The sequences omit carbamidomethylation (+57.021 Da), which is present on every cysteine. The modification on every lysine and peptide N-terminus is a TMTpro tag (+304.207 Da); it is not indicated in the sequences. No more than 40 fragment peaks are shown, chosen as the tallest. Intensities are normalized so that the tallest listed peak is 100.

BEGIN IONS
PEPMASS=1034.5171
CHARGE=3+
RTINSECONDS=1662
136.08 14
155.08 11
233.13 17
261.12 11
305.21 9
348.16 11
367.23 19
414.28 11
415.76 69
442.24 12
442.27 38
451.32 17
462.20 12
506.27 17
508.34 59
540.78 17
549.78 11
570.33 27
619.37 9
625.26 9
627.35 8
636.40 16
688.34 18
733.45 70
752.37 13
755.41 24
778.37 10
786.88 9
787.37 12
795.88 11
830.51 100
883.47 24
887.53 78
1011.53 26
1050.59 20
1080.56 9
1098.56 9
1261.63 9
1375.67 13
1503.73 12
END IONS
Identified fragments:
y1 +K	451.32
y2 +G	508.34
y3 +Q	636.40
y4 +P	733.45
y4 2+	367.23
y5 +P	830.51
y5 2+	415.76
y6 +G	887.53
y7 +Y	1050.59
b1 +H	442.27
b2 +Q	570.33
b3 +G	627.35
b4 +Q	755.41
b5 +Q	883.47
b5 2+	442.24
b6 +Q	1011.53
b6 2+	506.27
b7 +S	1098.56
b7 2+	549.78
b8 +Y	1261.63
b9 +N	1375.67
b9 2+	688.34
b10 +Q	1503.73
b10 2+	752.37
b11 2+ +S	795.88
y3-NH3	619.37
b7-H2O	1080.56
b7-H2O 2+	540.78
b11-H2O 2+	786.88
b11-NH3 2+	787.37
a1	414.28
internal GP	155.08
internal PY-CO	233.13
internal PY	261.12
internal SPY	348.16
internal PYSN	462.20
internal PYSNY	625.26
imm Y	136.08
whole tag	305.21
Interpretation: HQGQQQSYNQSPYSNYGPPQGK
ID confidence: 0.99
Lower-ranked matches: none found
Calculated mass: 3100.5248 Da; Mass error: +1.5 ppm; Organism: Homo sapiens; Neutral mass: 3100.529 Da; Peptide ends: one end was not made by the enzyme; Residues whose order the peaks leave open: P12-N15

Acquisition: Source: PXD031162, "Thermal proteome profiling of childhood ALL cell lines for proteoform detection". Source species: Homo sapiens. The sample: material: cells; health: childhood B cell precursor acute lymphoblastic leukemia; extract: soluble protein after heat treatment; fraction: 56. The digesting enzyme was trypsin. Precursors were fragmented using HCD; instrument: Q Exactive HF.